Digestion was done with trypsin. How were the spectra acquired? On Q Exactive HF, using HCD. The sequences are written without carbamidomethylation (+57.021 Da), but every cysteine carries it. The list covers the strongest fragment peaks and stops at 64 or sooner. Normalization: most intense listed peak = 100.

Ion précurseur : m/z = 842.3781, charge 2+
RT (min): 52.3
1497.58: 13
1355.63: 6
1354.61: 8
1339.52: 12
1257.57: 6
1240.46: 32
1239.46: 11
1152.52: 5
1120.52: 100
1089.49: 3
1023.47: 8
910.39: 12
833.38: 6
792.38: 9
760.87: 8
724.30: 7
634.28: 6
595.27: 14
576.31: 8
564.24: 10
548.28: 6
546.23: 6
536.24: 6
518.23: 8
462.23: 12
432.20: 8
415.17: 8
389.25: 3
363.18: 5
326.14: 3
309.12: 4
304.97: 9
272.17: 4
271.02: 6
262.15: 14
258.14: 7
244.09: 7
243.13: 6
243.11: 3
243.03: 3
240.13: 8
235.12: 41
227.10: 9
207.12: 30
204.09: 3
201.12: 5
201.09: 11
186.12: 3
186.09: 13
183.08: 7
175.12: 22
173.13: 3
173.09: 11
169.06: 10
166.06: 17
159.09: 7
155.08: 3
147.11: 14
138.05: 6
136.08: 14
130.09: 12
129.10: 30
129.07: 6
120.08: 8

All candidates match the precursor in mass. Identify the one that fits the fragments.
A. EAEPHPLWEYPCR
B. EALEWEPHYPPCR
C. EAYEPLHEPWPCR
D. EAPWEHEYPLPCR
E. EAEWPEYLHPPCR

EAEPHPLWEYPCR (A). How many b and y ions match? 12 for A, 3 for B, 3 for C, 3 for D and 4 for E.

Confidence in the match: 99%
Peak labels: 136.08 = imm Y, 159.09 = imm W, 173.09 = a2, 175.12 = y1, 183.08 = b2-H2O, 201.09 = b2, 415.17 = y3-NH3, 432.20 = y3, 536.24 = b9-H2O++, 546.23 = b5-H2O, 564.24 = b5, 595.27 = y4, 724.30 = y5, 833.38 = parent-H2O++, 910.39 = y6, 1023.47 = y7, 1089.49 = b9, 1120.52 = y8, 1257.57 = y9, 1354.61 = y10